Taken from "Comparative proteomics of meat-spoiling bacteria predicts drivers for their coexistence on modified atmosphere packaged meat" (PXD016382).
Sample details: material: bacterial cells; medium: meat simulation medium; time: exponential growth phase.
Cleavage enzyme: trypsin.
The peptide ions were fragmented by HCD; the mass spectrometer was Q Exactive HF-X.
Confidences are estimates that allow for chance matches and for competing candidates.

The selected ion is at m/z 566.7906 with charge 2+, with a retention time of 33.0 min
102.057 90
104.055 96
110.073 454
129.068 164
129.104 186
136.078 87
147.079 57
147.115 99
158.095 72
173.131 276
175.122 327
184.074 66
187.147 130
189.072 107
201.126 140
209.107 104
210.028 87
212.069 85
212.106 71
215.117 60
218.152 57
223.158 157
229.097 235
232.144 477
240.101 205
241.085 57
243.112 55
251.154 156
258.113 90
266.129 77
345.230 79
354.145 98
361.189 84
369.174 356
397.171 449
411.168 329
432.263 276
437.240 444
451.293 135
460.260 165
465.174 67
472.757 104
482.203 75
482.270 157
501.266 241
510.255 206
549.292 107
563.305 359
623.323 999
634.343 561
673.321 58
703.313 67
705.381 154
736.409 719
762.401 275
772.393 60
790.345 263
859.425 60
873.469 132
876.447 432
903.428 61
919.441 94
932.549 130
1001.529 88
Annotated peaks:
175.122  y1 +R
232.144  y2 +G
361.189  y3 +E
460.260  y4 +V
623.323  y5 +Y
736.409  y6 +I
873.469  y7 +H
437.240  y7²⁺
472.757  y8²⁺ +A
1001.529  y9 +G
501.266  y9²⁺
189.072  b2 +MG
397.171  b4 +AH
510.255  b5 +I
673.321  b6 +Y
772.393  b7 +V
158.095  y1-NH3
215.117  y2-NH3
369.174  a4
129.068  internal GA
209.107  internal AH
223.158  internal HI-CO
251.154  internal HI
266.129  internal GAH
102.057  Imm-E
104.055  Imm-M
110.073  Imm-H
136.078  Imm-Y
Peptide call: MGAHIYVEGR
Posterior probability: 99%
Modified residues: none
Theoretical neutral mass: 1131.5495 Da
Precursor mass error: +15.1 ppm
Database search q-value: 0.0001
Species: Brochothrix thermosphacta
Precursor neutral mass: 1131.567 Da
Probable second peptide in the scan: EQNGAAMSLGR/2 at m/z 567.28, with b2 258.113, y3 345.230, y4 432.263, y5 563.305, y6 634.343, y7 705.381, y8 762.401, y9 876.447